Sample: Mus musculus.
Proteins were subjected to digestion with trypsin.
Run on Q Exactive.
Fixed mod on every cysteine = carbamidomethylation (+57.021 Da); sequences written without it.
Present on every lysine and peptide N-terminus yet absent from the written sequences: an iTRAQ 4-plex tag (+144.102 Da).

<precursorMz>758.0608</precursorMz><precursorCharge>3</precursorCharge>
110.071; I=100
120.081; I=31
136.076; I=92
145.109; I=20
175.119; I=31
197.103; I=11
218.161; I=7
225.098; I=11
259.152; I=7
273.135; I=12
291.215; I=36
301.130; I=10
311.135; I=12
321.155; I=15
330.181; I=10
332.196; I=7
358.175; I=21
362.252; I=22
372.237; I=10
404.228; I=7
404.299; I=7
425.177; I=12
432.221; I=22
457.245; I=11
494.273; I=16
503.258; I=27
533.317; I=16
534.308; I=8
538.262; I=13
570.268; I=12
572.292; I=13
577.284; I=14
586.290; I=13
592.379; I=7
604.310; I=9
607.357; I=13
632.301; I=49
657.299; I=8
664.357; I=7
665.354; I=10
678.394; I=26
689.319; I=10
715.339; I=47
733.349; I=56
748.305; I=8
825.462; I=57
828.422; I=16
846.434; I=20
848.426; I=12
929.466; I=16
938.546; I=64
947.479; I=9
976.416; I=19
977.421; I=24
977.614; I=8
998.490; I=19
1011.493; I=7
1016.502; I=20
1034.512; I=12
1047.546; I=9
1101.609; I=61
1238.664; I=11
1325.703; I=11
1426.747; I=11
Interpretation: TGEAETITSHYLFALGVYR
Estimated confidence: secure
Other possibilities: -
Modified residues: only the fixed ones
Monoisotopic mass: 2271.1657 Da
Precursor error: -2.3 ppm
Share of listed intensity explained: 73%
Bond coverage: 14 of 18
Protein match: ER lumen protein-retaining receptor 1 (Kdelr1, Q99JH8)
Organism: Mus musculus
Order not fixed by the main ion series: T1-E3, G16-Y18
Peak annotations:
175.119  y1+
494.273  y4+
607.357  y5+
678.394  y6+
825.462  y7+
938.546  y8+
1101.609  y9+
1238.664  y10+
1325.703  y11+
1426.747  y12+
432.221  b3+
503.258  b4+
632.301  b5+
733.349  b6+
846.434  b7+
947.479  b8+
1034.512  b9+
586.290  b10++
321.155  y2-NH3+
715.339  b6-H2O+
828.422  b7-H2O+
929.466  b8-H2O+
1016.502  b9-H2O+
577.284  b10-H2O++
218.161  a1+
404.228  a3+
604.310  a5+
197.103  internal SH-CO
225.098  internal SH
273.135  internal HY-CO
301.130  internal HY
332.196  internal LFA
110.071  imm(H)
120.081  imm(F)
136.076  imm(Y)
145.109  cleaved tag